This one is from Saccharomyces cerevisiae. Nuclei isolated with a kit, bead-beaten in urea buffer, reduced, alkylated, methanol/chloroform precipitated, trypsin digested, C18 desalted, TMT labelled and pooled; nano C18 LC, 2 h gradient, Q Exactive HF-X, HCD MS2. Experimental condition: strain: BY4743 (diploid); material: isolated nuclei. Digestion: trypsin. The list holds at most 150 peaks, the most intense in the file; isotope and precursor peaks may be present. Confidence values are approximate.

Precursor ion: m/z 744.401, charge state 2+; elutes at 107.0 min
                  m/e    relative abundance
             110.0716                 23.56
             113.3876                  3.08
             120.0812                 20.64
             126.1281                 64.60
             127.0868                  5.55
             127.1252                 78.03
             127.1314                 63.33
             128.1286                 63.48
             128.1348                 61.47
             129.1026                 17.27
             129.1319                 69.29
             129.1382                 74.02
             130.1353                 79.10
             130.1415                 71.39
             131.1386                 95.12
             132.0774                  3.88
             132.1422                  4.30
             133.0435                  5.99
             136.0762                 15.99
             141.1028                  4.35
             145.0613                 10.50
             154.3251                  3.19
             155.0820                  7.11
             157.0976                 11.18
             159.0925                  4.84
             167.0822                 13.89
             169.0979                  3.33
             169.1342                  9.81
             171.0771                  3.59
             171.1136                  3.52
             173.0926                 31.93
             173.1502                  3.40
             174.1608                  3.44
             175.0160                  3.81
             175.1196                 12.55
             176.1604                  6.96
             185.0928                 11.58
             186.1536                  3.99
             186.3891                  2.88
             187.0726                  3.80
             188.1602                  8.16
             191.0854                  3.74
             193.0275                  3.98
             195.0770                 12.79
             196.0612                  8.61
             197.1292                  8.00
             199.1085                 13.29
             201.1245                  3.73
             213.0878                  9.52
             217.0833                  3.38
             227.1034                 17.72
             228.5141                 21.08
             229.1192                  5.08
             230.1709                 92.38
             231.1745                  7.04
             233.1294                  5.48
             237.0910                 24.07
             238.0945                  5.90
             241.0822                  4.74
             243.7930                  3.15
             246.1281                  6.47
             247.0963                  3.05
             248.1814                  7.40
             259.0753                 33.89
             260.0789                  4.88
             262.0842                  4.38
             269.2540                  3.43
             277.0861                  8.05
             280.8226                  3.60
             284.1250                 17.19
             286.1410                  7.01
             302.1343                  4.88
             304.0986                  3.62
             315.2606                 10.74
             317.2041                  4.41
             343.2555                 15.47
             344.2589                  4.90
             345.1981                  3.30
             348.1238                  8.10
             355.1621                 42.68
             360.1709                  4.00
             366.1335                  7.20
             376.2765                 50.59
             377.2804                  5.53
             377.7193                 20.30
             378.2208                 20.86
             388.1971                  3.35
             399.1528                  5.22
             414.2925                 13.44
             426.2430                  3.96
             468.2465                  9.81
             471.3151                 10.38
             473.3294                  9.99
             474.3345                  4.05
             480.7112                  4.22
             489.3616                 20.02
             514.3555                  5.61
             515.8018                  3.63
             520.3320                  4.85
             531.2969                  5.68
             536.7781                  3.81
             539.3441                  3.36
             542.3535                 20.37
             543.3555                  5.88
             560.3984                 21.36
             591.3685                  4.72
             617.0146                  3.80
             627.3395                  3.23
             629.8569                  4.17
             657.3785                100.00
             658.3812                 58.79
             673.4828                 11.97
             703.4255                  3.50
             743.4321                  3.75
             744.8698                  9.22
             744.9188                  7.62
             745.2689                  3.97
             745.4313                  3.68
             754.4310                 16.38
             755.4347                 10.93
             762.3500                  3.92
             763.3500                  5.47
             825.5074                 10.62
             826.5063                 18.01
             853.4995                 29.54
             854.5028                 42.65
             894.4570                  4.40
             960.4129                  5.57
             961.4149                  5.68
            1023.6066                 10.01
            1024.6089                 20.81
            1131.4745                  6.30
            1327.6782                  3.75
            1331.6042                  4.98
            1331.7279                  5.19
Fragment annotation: 126.1281 [reporter ion] | 127.1252 [reporter ion] | 127.1314 [reporter ion] | 128.1286 [reporter ion] | 128.1348 [reporter ion] | 129.1319 [reporter ion] | 129.1382 [reporter ion] | 130.1353 [reporter ion] | 130.1415 [reporter ion] | 131.1386 [reporter ion] | 132.1422 [reporter ion isotope] | 173.0926 [y2-64] | 230.1709 [intact tag] | 231.1745 [intact tag isotope] | 237.0910 [y2] | 238.0945 [y2 isotope] | 284.1250 [internal-ADP] | 286.1410 [internal-GVE] | 302.1343 [y3-64] | 315.2606 [a1] | 343.2555 [b1] | 344.2589 [b1 isotope] | 348.1238 [y3-18] | 366.1335 [y3] | 414.2925 [b2] | 471.3151 [b3] | 514.3555 [a4] | 542.3535 [b4] | 543.3555 [b4 isotope] | 657.3785 [b5] | 658.3812 [b5 isotope] | 754.4310 [b6] | 755.4347 [b6 isotope] | 825.5074 [a7] | 853.4995 [b7] | 1023.6066 [b9]
Match: (tmt)-LAGADPVLGVEM(ox)A
Reliability: 0.99
Modified residues: a TMT 6/10/11-plex tag on the N-terminus and oxidation on M12
Elemental formula: C62[13C]4H111N14[15N]O21S
Calculated mass: 1486.7904 Da
Share of listed intensity explained: 59%
Bonds covered: 10 of 12
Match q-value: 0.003
From protein: Multifunctional protein URA2 (URA2, P07259)
Organism: Saccharomyces cerevisiae
Neutral mass: 1486.787 Da
Termini: one end was not made by the enzyme
Order taken from the database: L8-G9, M12-A13